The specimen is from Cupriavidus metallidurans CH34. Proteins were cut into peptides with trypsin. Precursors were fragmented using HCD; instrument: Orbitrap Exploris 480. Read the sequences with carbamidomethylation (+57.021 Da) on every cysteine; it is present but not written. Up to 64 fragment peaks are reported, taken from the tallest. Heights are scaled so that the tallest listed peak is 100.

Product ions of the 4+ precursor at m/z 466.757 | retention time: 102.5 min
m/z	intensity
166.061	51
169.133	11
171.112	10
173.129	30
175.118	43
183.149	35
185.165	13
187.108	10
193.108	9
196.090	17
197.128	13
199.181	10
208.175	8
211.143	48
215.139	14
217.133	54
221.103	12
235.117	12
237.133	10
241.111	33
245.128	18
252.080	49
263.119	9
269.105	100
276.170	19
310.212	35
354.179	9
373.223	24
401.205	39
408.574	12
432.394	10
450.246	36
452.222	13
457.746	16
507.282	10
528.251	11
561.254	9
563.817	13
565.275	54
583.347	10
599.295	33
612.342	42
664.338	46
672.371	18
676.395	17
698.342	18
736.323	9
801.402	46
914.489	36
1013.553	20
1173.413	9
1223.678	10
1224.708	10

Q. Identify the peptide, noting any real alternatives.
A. MHPFKPLVLHVDFQR
P(correct): 99%
Other possibilities: -

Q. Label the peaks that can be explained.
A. 175.118 is y1; 450.246 is y3; 565.275 is y4; 664.338 is y5; 801.402 is y6; 401.205 is y6^2+; 914.489 is y7; 457.746 is y7^2+; 1013.553 is y8; 507.282 is y8^2+; 563.817 is y9^2+; 1223.678 is y10; 612.342 is y10^2+; 408.574 is y10^3+; 676.395 is y11^2+; 269.105 is b2; 241.111 is a2; 183.149 is int PL-CO; 211.143 is int PL; 217.133 is int PF-CO; 235.117 is int HP; 237.133 is int HV; 245.128 is int PF; 276.170 is int FK; 310.212 is int PLV; 373.223 is int PFK

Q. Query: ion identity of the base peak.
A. The peak at m/z 269.105 belongs to b2, i.e. the first 2 residues (MH), charge 1+.

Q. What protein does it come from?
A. Large ribosomal subunit protein bL25 (rplY, Q1LRQ2), residues 78 to 92.

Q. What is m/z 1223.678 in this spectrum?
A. The peak at m/z 1223.678 comes from y10, that is, the last 10 residues (PLVLHVDFQR), charge 1+.